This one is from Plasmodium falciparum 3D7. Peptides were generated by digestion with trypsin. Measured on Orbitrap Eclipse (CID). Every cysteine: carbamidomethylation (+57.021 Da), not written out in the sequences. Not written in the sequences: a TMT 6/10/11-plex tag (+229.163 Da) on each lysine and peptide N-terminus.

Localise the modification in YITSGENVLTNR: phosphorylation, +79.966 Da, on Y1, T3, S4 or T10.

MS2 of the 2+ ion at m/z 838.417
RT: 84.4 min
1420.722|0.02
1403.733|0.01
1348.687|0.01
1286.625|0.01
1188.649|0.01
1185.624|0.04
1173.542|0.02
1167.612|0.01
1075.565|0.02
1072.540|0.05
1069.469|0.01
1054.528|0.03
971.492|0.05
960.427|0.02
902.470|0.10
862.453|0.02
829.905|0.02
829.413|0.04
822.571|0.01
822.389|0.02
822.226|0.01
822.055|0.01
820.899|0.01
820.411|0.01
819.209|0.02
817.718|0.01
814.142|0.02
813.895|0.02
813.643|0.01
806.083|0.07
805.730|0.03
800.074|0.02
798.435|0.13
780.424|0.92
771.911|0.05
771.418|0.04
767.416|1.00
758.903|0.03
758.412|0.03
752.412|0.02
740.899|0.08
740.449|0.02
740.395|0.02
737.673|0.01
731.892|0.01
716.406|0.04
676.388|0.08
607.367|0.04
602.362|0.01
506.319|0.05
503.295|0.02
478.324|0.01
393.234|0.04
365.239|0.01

The site of modification is S4; the peptide is YITS[Phospho]GENVLTNR. b3 at 607.367 and y9 at 1069.469 can be explained by S4 but not by T3. A fit to b1 at 393.234, b2 at 506.319 and b3 at 607.367 is obtained with S4 and not with Y1. When tested against y4 at 503.295, y6 at 716.406 and y8 at 902.470, the placement at S4 holds and the placement at T10 does not.

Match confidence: near certain
Matched peaks: 902.470 (y8) | 676.388 (b4-H3PO4) | 971.492 (y9-H3PO4) | 506.319 (b2) | 1072.540 (y10-H3PO4) | 716.406 (y6) | 393.234 (b1) | 829.413 (p-H2O++) | 607.367 (b3) | 1185.624 (y11-H3PO4) | 503.295 (y4) | 1173.542 (b8) | 960.427 (b6) | 1075.565 (b8-H3PO4) | 829.905 (p-NH3++) | 862.453 (b6-H3PO4) | 1286.625 (b9) | 1188.649 (b9-H3PO4) | 1403.733 (b11-H3PO4) | 478.324 (a2) | 365.239 (a1) | 1069.469 (y9) | 602.362 (y5)